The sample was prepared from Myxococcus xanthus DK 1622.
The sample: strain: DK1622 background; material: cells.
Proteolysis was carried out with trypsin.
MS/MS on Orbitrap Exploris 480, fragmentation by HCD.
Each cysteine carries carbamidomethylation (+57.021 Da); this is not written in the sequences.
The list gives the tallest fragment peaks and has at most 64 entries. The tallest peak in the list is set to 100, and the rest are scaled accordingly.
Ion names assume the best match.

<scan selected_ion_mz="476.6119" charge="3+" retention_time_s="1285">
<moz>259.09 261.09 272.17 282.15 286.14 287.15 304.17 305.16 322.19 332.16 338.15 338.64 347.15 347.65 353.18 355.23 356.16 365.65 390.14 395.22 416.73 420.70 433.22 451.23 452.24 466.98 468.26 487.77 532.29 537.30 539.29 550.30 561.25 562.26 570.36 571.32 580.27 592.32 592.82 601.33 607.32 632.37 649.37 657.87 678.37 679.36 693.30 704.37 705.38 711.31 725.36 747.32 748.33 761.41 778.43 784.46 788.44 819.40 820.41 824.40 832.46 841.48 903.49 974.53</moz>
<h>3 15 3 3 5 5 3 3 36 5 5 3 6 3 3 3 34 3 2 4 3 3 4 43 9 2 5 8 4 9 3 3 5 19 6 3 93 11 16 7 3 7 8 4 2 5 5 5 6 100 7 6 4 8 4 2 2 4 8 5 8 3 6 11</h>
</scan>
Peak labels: b3+ 355.23; y7++ 416.73; y9++ 487.77; y10++ 537.30; y11-H2O++ 592.32; y11-NH3++ 592.82; y11++ 601.33; y5+ 632.37; y12-NH3++ 649.37; y12++ 657.87; y6+ 761.41; y7+ 832.46; y8+ 903.49; y9+ 974.53
Ranking:
  LLQVAAAESELRK, probability 99%
PTMs: none; Matched intensity: 17%; Bond coverage: 8 of 12
Probably mixed in: ELMEEFR (2+), giving y2+ 322.19; y3+ 451.23; y4+ 580.27; y5+ 711.31; y6+ 824.40